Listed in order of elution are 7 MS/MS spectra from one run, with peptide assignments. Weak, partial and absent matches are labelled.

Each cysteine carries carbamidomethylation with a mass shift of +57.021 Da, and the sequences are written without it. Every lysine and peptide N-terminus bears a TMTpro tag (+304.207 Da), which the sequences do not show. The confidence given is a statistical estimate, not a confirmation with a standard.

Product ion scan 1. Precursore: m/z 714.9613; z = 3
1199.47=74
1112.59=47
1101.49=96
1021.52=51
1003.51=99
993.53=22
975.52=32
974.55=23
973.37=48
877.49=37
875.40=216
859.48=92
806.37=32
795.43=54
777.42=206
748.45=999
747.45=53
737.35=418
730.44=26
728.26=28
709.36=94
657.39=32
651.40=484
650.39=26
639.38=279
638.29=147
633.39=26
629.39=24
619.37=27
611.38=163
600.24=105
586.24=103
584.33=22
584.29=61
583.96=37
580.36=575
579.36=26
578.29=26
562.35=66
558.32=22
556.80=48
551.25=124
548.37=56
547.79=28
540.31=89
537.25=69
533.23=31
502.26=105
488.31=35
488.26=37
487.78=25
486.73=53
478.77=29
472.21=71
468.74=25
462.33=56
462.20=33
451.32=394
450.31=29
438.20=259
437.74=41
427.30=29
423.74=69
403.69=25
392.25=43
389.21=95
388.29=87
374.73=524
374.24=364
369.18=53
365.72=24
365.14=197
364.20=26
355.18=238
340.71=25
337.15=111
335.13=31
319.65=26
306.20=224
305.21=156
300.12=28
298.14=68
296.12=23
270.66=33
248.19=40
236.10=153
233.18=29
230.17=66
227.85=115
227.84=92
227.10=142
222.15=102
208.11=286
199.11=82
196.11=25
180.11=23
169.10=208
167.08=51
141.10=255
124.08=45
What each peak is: {"y1": 451.32, "y2": 580.36, "y3": 651.40, "y4": 748.45, "y4++": 374.73, "y5": 877.49, "y6": 974.55, "y6++": 487.78, "b1": 472.21, "y2-H2O": 562.35, "y3-H2O": 633.39, "y4-H2O": 730.44, "y4-H2O++": 365.72, "y5-H2O": 859.48, "y6-H2O++": 478.77, "b2-H2O": 551.25, "b3-H3PO4": 638.29, "b4-H3PO4": 737.35, "internal-EPA": 298.14, "whole tag": 305.21}
Leading candidate: S(+79.97)PS(+79.97)VS(+79.97)S(+79.97)PEPAEK
Confidence in the match: almost certain, 99%

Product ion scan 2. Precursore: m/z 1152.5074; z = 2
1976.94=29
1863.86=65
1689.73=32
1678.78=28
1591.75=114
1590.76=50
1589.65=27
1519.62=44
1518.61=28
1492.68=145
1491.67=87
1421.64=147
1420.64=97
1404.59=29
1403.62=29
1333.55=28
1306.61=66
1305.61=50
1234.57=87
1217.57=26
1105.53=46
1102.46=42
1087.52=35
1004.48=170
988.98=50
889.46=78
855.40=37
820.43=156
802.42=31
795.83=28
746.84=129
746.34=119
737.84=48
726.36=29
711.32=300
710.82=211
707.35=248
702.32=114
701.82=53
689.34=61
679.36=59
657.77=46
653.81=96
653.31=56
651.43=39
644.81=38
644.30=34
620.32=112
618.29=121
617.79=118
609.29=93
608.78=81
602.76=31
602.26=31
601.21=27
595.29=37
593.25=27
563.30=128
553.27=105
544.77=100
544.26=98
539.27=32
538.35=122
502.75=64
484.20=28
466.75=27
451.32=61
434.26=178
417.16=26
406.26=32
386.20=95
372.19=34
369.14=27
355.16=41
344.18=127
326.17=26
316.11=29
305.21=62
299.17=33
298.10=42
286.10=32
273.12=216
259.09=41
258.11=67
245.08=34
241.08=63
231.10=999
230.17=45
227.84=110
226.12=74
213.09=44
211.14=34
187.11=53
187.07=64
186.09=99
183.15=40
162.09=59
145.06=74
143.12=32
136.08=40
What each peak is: {"y2": 231.10, "y3": 344.18, "b1": 434.26, "b2": 563.30, "b3": 620.32, "b4": 707.35, "b5": 820.43, "b7": 1102.46, "b11": 1518.61, "b12": 1589.65, "y2-H2O": 213.09, "y3-H2O": 326.17, "b4-H2O": 689.34, "b5-H2O": 802.42, "b6-H3PO4": 889.46, "b7-H3PO4": 1004.48, "b8-H3PO4": 1105.53, "b9-H3PO4": 1234.57, "b10-H3PO4": 1305.61, "b11-H3PO4": 1420.64, "b12-H3PO4": 1491.67, "a1": 406.26, "a4": 679.36, "internal-ADA": 258.11, "internal-SGQ": 273.12, "internal-EAD-H2O": 298.10, "internal-GQL": 299.17, "internal-EAD": 316.11, "internal-VSGQ": 372.19, "internal-SGQL": 386.20, "internal-DTEA": 417.16, "whole tag": 305.21, "b10-H3PO4 13C": 1306.61, "b11-H3PO4 13C": 1421.64, "b12-H3PO4 13C": 1492.68, "b11 13C": 1519.62}
Leading candidate: EEGSLS(+79.97)DTEADAVSGQLPD
Confidence in the match: almost certain, 99%

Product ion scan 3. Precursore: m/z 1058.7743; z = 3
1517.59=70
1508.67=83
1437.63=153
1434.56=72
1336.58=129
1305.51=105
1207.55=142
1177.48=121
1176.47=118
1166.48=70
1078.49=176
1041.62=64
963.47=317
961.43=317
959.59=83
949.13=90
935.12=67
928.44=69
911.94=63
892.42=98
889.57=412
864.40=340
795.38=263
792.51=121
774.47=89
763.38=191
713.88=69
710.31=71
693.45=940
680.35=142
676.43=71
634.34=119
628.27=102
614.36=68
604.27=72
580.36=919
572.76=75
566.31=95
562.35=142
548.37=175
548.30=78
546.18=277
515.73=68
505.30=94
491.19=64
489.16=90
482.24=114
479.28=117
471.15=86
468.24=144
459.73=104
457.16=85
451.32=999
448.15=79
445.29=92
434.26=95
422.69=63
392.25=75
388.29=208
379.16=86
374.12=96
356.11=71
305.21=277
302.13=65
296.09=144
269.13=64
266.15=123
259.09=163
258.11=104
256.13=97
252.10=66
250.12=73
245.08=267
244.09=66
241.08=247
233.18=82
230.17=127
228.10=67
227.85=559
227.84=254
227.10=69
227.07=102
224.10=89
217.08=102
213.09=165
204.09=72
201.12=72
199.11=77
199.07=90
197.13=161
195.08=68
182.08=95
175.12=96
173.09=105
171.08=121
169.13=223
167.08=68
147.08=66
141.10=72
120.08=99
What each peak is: {"y1": 451.32, "y2": 580.36, "y3": 693.45, "y4": 792.51, "y5": 889.57, "y5++": 445.29, "b1": 392.25, "b2": 479.28, "b3": 566.31, "b4": 680.35, "b5": 795.38, "b8": 1176.47, "b9": 1305.51, "b10": 1434.56, "y2-H2O": 562.35, "b3-H2O": 548.30, "b6-H3PO4": 864.40, "b7-H3PO4": 963.47, "b8-H3PO4": 1078.49, "b9-H3PO4": 1207.55, "b10-H3PO4": 1336.58, "b11-H3PO4": 1437.63, "b11-H2O": 1517.59, "b12-H3PO4": 1508.67, "internal-PV-CO": 169.13, "internal-TA": 173.09, "internal-PV": 197.13, "internal-DT-H2O": 199.07, "internal-DT": 217.08, "internal-DE-H2O": 227.07, "internal-EE-H2O": 241.08, "internal-DE": 245.08, "internal-EE": 259.09, "internal-ETA": 302.13, "internal-DEE-H2O": 356.11, "internal-DEE": 374.12, "whole tag": 305.21, "b8 13C": 1177.48}
Leading candidate: SSSNDS(+79.97)VDEETAES(+79.97)DTS(+79.97)PVLEK
Confidence in the match: about even, 50%
Next best: SSSNDS(+79.97)VDEETAESDT(+79.97)S(+79.97)PVLEK [less likely, 35%]; SSSNDS(+79.97)VDEETAES(+79.97)DT(+79.97)SPVLEK [less likely, 10%]

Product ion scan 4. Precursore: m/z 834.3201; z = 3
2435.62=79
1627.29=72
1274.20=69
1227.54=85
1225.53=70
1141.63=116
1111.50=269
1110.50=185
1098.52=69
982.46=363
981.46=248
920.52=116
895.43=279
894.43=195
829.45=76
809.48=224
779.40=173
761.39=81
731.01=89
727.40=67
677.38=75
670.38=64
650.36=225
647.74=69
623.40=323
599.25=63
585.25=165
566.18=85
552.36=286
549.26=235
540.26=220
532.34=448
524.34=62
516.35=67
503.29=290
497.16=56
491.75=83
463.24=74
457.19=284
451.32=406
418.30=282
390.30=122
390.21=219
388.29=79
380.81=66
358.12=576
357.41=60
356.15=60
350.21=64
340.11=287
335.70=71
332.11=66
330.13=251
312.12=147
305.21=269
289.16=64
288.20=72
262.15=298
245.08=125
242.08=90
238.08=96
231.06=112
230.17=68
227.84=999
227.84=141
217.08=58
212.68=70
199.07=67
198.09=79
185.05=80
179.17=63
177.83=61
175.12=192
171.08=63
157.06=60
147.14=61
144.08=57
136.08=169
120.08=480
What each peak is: {"y1": 175.12, "y2": 262.15, "y3": 390.21, "y4": 503.29, "y5": 650.36, "y6": 779.40, "y7": 894.43, "y8": 981.46, "y9": 1110.50, "y10": 1225.53, "b1": 418.30, "b2": 532.34, "y6-H2O": 761.39, "a1": 390.30, "internal-DES": 332.11, "immonium F": 120.08, "whole tag": 305.21}
Leading candidate: INS(+79.97)S(+79.97)GES(+79.97)GDESDEFLQSR
Confidence in the match: highly likely, 90%

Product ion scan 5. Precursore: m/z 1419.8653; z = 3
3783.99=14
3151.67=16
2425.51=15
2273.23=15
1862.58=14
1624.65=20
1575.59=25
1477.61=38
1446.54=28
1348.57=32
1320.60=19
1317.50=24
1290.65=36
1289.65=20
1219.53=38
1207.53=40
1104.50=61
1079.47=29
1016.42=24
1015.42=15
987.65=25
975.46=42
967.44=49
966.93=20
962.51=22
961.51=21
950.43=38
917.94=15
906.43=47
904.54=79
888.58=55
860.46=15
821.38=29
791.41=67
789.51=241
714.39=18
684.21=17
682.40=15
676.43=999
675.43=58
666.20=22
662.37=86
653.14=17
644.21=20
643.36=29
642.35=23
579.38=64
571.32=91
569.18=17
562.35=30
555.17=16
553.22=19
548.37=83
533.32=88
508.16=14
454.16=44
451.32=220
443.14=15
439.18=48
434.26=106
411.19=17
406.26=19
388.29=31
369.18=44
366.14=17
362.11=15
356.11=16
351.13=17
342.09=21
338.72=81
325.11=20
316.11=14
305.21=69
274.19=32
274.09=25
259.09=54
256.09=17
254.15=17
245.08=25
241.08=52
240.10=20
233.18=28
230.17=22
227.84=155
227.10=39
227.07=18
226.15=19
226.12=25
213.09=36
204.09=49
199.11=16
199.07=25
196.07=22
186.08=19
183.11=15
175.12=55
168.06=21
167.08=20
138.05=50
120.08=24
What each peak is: {"y1": 451.32, "y2": 579.38, "y3": 676.43, "y3++": 338.72, "y4": 789.51, "y5": 888.58, "y6": 987.65, "b1": 434.26, "b2": 533.32, "b3": 662.37, "b4": 791.41, "b5": 906.43, "b8": 1317.50, "b9": 1446.54, "b10": 1575.59, "y2-NH3": 562.35, "b6-H3PO4": 975.46, "b7-H3PO4": 1104.50, "b8-H3PO4": 1219.53, "b9-H3PO4": 1348.57, "b10-H3PO4": 1477.61, "b11-H3PO4": 1624.65, "a1": 406.26, "internal-PQ": 226.12, "internal-ED-H2O": 227.07, "internal-EE-H2O": 241.08, "internal-ED": 245.08, "internal-EE": 259.09, "internal-GEE": 316.11, "whole tag": 305.21}
Leading candidate: EVEEDS(+79.97)EDEEM(+15.99)S(+79.97)EDEEDDS(+79.97)S(+79.97)GEEVVIPQK
Confidence in the match: almost certain, 98%

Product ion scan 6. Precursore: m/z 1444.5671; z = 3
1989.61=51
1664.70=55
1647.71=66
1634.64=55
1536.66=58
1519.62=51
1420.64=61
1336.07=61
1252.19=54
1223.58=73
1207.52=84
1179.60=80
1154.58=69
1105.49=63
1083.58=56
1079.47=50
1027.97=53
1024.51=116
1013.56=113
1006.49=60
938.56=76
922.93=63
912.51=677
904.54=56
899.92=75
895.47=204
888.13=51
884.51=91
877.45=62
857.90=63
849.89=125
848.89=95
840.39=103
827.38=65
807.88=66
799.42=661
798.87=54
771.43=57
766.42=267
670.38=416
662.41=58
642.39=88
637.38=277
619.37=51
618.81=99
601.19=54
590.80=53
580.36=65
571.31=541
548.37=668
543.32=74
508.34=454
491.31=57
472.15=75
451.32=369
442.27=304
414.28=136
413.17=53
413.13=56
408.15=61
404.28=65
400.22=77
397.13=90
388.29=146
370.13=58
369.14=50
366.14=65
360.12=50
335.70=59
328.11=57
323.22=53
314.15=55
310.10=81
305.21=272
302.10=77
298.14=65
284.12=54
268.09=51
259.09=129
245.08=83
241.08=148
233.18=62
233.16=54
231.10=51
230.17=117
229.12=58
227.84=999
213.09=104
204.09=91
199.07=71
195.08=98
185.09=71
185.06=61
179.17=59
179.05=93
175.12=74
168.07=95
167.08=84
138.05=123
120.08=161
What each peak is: {"y1": 451.32, "y2": 508.34, "y3": 637.38, "y4": 766.42, "y5": 895.47, "y6": 1024.51, "b1": 442.27, "b2": 571.31, "b3": 670.38, "b3++": 335.70, "b4": 799.42, "b4++": 400.22, "b5": 912.51, "b6": 1013.56, "y2-NH3": 491.31, "y3-H2O": 619.37, "y5-H2O": 877.45, "y6-H2O": 1006.49, "a1": 414.28, "a2": 543.32, "a3": 642.39, "a4": 771.43, "a5": 884.51, "internal-EV": 229.12, "internal-EE-CO": 231.10, "internal-EE-H2O": 241.08, "internal-ED": 245.08, "internal-EE": 259.09, "immonium F": 120.08, "whole tag": 305.21}
Leading candidate: HEVEITS(+79.97)DGM(+15.99)ET(+79.97)T(+79.97)FIDS(+79.97)VEDSESEEEEEGK
Confidence in the match: less likely, 10%
Next best: HEVEITS(+79.97)DGM(+15.99)ETT(+79.97)FIDS(+79.97)VEDS(+79.97)ESEEEEEGK [less likely, 5%]; HEVEITS(+79.97)DGM(+15.99)ET(+79.97)TFIDS(+79.97)VEDS(+79.97)ESEEEEEGK [less likely, 5%]; HEVEITS(+79.97)DGM(+15.99)ETTFIDS(+79.97)VEDS(+79.97)ES(+79.97)EEEEEGK [less likely, 5%]

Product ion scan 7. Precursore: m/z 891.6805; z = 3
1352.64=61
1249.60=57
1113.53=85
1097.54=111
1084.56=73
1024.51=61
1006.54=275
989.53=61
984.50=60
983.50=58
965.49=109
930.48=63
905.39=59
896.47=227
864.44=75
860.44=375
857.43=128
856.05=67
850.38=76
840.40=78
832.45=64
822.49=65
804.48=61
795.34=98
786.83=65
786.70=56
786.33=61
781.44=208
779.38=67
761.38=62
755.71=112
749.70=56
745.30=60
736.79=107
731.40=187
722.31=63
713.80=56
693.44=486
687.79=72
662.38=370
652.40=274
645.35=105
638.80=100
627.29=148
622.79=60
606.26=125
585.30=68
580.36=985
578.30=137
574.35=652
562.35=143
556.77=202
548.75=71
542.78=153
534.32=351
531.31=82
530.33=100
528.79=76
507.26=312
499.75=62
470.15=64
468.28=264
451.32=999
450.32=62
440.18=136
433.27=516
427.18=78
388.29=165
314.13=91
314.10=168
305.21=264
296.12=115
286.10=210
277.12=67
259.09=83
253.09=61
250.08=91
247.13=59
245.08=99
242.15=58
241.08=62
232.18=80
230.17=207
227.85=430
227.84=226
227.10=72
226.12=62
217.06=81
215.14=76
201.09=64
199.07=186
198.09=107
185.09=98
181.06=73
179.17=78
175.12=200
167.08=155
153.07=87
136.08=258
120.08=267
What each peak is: {"y1": 451.32, "y2": 580.36, "y3": 693.44, "y4": 822.49, "b1": 433.27, "b2": 534.32, "b3": 662.38, "y2-H2O": 562.35, "y4-H2O": 804.48, "y6-H3PO4": 1006.54, "y7-H3PO4++": 585.30, "b3-NH3": 645.35, "b4-H3PO4": 731.40, "b5-H3PO4": 860.44, "immonium Y": 136.08, "whole tag": 305.21}
Leading candidate: QTQS(+79.97)ES(+79.97)S(+79.97)NYDS(+79.97)ELEK
Confidence in the match: more likely than not, 80%
Next best: QTQS(+79.97)ES(+79.97)SNY(+79.97)DS(+79.97)ELEK [less likely, 10%]; QTQS(+79.97)ESS(+79.97)NY(+79.97)DS(+79.97)ELEK [less likely, 5%]

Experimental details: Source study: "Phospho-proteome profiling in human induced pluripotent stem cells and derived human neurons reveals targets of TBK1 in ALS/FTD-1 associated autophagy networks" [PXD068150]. Source species: Homo sapiens. Sample details: method: TMTpro 18-plex, Orbitrap HCD MS2. The enzyme used for digestion was trypsin. Fragmentation | HCD.